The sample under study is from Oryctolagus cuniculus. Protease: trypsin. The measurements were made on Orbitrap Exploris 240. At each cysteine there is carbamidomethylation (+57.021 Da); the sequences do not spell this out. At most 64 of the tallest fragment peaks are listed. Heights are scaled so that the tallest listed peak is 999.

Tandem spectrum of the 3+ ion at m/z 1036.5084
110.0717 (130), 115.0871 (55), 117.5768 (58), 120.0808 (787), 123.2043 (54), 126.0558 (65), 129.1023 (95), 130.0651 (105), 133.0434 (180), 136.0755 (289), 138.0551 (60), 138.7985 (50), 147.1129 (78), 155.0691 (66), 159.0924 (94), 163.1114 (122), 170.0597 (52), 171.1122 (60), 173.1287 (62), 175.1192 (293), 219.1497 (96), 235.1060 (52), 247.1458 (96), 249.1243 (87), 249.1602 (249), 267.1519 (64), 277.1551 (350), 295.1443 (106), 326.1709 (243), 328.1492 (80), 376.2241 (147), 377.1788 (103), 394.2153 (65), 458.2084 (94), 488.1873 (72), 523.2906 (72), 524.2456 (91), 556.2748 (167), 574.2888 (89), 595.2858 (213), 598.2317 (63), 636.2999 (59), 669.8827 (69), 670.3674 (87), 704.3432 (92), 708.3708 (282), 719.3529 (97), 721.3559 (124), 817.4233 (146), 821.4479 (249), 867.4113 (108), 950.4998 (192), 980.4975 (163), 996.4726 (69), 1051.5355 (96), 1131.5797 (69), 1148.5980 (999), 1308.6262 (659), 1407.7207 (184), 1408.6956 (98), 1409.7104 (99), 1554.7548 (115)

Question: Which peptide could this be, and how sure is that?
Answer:
* YIVFFFYPLDFTFVCPTEIIAFSDR	99%

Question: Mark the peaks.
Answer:
ion	m/z
F immonium	120.0808
C(cam) immonium	133.0434
Y immonium	136.0755
y(1)	175.1192
int(VF-28)	219.1497
int(FS)	235.1060
int(VF)	247.1458
int(FT)	249.1243
a(2)	249.1602
int(FF-28)	267.1519
b(2)	277.1551
int(FF)	295.1443
int(PLD)	326.1709
int(PTE)	328.1492
b(3)	376.2241
y(3)	377.1788
int(VFF)	394.2153
int(FFY)	458.2084
b(4)	523.2906
y(4)	524.2456
int(PLDFT)	574.2888
y(5)	595.2858
b(5)	670.3674
y(12)(2+)	704.3432
y(6)	708.3708
int(PLDFTF)	721.3559
b(6)	817.4233
y(7)	821.4479
y(8)	950.4998
b(7)	980.4975
y(9)	1051.5355
y(10)-17	1131.5797
y(10)	1148.5980
y(11)	1308.6262
y(12)	1407.7207
y(13)	1554.7548

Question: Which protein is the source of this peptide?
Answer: Peroxiredoxin-1 (PRDX1, G1SQ02), residues 38 to 62.